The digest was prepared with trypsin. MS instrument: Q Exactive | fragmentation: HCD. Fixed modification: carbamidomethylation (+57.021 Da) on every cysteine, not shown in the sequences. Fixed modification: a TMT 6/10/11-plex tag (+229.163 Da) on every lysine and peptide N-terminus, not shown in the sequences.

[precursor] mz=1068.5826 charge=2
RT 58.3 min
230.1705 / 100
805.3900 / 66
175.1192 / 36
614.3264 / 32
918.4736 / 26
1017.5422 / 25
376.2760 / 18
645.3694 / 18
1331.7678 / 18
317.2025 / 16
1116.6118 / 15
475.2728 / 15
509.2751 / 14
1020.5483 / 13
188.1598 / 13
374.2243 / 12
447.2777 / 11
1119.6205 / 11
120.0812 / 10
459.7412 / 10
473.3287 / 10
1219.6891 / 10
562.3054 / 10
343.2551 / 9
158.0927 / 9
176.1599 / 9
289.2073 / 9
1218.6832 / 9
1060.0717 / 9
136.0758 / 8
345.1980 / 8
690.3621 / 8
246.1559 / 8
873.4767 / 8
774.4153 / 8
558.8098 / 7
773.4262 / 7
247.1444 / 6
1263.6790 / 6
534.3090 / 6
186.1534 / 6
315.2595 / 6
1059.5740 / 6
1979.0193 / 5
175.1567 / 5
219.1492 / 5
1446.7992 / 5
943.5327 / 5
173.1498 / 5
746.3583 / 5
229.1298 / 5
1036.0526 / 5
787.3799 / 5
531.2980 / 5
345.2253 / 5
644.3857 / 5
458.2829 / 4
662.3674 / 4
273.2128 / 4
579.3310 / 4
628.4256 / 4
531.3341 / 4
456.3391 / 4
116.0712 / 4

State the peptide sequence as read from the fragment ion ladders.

The neutral mass calculated from the precursor m/z 1068.5826 and charge 2+ is 2135.151 Da.

The y ions, taken from the C-terminus, build up from water plus a proton (19.018):
y1 175.1192: +156.1014 = R
y2 246.1559: +71.0367 = A
y3 345.2253: +99.0694 = V
y 645.3694: +300.1441 = a stretch that the mass alone does not identify
y 774.4153: +129.0459 = E
y 873.4767: +99.0614 = V
y 1020.5483: +147.0716 = F
y 1119.6205: +99.0722 = V
y 1218.6832: +99.0627 = V
y 1331.7678: +113.0846 = L/I
y 1446.7992: +115.0314 = D
Remaining mass between the last y ion and MH+: 689.36 = a stretch that the mass alone does not identify

Here is the b series, read from the N-terminus and starting from a proton (1.007):
b1 317.2025: +316.1952 = S with the terminal +229.16
b2 374.2243: +57.0218 = G
b3 475.2728: +101.0485 = T
b4 562.3054: +87.0326 = S
b5 690.3621: +128.0567 = Q
b6 805.3900: +115.0279 = D
b7 918.4736: +113.0836 = L/I
b8 1017.5422: +99.0686 = V
b9 1116.6118: +99.0696 = V
b10 1263.6790: +147.0672 = F

Putting the steps together: SGTSQDLVVFVE[gap 300.1441]VAR. This is not a full sequence. I and L are not distinguished.

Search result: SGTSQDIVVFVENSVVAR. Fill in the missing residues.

The gap of 300.1441 is NSV, calculated 300.143.
Its calculated mass is 2135.143 Da, and the precursor gives 2135.151.

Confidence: 99%
Labelled peaks: 175.1192 (y1) | 246.1559 (y2) | 345.2253 (y3) | 645.3694 (y6) | 774.4153 (y7) | 873.4767 (y8) | 1020.5483 (y9) | 1119.6205 (y10) | 1218.6832 (y11) | 1331.7678 (y12) | 1446.7992 (y13) | 317.2025 (b1) | 374.2243 (b2) | 475.2728 (b3) | 562.3054 (b4) | 690.3621 (b5) | 805.3900 (b6) | 918.4736 (b7) | 1017.5422 (b8) | 1116.6118 (b9) | 1263.6790 (b10) | 158.0927 (y1-NH3) | 229.1298 (y2-NH3) | 787.3799 (b6-H2O) | 289.2073 (a1) | 447.2777 (a3) | 534.3090 (a4) | 662.3674 (a5) | 1059.5740 (prec-H2O^2) | 1060.0717 (prec-NH3^2) | 219.1492 (internal VF-CO) | 247.1444 (internal VF) | 120.0812 (Imm-F) | 230.1705 (tag ion) | 1219.6891 (y11 iso1)